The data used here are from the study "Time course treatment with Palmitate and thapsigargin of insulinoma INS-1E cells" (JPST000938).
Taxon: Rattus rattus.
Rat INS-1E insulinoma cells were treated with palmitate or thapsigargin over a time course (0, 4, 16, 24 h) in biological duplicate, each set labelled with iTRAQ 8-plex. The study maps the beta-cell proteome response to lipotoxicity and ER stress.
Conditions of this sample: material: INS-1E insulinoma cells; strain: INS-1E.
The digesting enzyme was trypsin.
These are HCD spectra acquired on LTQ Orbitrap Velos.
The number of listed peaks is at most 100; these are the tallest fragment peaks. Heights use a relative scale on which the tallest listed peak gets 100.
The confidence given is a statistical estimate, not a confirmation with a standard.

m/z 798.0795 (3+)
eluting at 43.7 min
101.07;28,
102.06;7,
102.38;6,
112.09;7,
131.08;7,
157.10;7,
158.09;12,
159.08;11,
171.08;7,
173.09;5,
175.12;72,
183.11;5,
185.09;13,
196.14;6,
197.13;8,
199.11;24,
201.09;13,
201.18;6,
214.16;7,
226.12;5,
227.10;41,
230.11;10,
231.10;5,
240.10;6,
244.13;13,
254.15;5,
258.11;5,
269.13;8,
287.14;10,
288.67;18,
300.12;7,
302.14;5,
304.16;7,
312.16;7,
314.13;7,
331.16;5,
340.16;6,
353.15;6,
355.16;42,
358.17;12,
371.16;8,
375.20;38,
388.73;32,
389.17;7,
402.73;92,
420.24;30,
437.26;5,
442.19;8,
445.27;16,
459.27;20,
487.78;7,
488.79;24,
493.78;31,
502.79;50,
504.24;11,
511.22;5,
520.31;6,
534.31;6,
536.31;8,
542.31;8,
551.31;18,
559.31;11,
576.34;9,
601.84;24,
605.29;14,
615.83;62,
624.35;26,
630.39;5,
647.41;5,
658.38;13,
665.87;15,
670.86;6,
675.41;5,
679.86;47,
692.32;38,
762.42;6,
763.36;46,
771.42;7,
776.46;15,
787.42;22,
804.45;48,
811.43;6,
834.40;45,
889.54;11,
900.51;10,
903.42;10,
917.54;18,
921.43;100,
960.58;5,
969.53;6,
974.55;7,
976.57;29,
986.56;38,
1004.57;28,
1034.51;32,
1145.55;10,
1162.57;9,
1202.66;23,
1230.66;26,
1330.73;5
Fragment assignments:
| m/z | ion |
|---|---|
| 175.12 | y1 +R |
| 304.16 | y2 +E |
| 375.20 | y3 +A |
| 504.24 | y4 +E |
| 605.29 | y5 +T |
| 692.32 | y6 +S |
| 763.36 | y7 +A |
| 834.40 | y8 +A |
| 921.43 | y9 +S |
| 1034.51 | y10 +L |
| 1162.57 | y11 +Q |
| 420.24 | b1 +(itraq8)-D |
| 576.34 | b2 +R |
| 288.67 | b2 2+ |
| 675.41 | b3 +V |
| 804.45 | b4 +E |
| 402.73 | b4 2+ |
| 917.54 | b5 +I |
| 459.27 | b5 2+ |
| 1004.57 | b6 +S |
| 502.79 | b6 2+ |
| 551.31 | b7 2+ +P |
| 1230.66 | b8 +E |
| 615.83 | b8 2+ |
| 679.86 | b9 2+ +Q |
| 158.09 | y1-NH3 |
| 287.14 | y2-NH3 |
| 358.17 | y3-NH3 |
| 903.42 | y9-H2O |
| 1145.55 | y11-NH3 |
| 559.31 | b2-NH3 |
| 658.38 | b3-NH3 |
| 787.42 | b4-NH3 |
| 900.51 | b5-NH3 |
| 986.56 | b6-H2O |
| 493.78 | b6-H2O 2+ |
| 542.31 | b7-H2O 2+ |
| 670.86 | b9-H2O 2+ |
| 771.42 | b11-NH3 2+ |
| 647.41 | a3 |
| 776.46 | a4 |
| 889.54 | a5 |
| 976.57 | a6 |
| 1202.66 | a8 |
| 131.08 | SA-CO internal |
| 157.10 | SP-CO internal |
| 159.08 | SA internal |
| 173.09 | EA-CO internal |
| 185.09 | SP internal |
| 199.11 | PE-CO internal |
| 201.09 | EA internal |
| 227.10 | PE internal |
| 230.11 | SAA internal |
| 231.10 | TE internal |
| 240.10 | EQ-H2O internal |
| 258.11 | EQ internal |
| 302.14 | TEA internal |
| 314.13 | SPE internal |
| 331.16 | AAST internal |
| 355.16 | PEQ internal |
| 389.17 | ASTE internal |
| 442.19 | SPEQ internal |
| 101.07 | Q immonium |
| 102.06 | E immonium |
| 112.09 | R-NH3 immonium |
Ranked matches:
#1 (itraq8)-DRVEISPEQLSAASTEAER | very strong
PTMs: an iTRAQ 8-plex tag on the N-terminus | Elemental formula: C92[13C]7H166N29[15N]O38 | Intensity explained: 81% | Cleavages seen: 18 of 18 | Protein match: Lys-63-specific deubiquitinase BRCC36 (Brcc3, B2RYM5) | Residues the ladder does not order: none